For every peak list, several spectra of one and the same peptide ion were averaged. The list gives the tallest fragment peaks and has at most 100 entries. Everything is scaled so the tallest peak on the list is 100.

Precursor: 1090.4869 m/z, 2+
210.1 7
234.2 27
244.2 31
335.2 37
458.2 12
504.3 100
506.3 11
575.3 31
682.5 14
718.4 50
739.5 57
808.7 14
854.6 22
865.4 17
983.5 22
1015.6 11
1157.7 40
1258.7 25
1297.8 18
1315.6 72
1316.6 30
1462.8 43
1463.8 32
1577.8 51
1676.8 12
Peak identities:
y2 +SK 234.2
y3 +T 335.2
y6 +YAL 682.5
y7 +G 739.5
y8 +D 854.6
y9 +E 983.5
y11 +SS 1157.7
y12 +T 1258.7
y13 +G 1315.6
y14 +F 1462.8
y15 +D 1577.8
y16 +V 1676.8
b4 504.3
b6 +VD 718.4
b7 +F 865.4
y13-H2O 1297.8
a5 575.3
y13 13C 1316.6
y14 13C 1463.8
Leading candidate: PYDQVDFGTSSEDGYALTSK
Reliability: firm
Other contenders: none
Mods: none
Chemical formula: C95H138N22O37
Monoisotopic mass: 2178.9593 Da
Matched intensity: 89%

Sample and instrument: The specimen is from Zea mays. The method of fragmentation was HCD. MS2 resolution: low (0.5 m/z tolerance).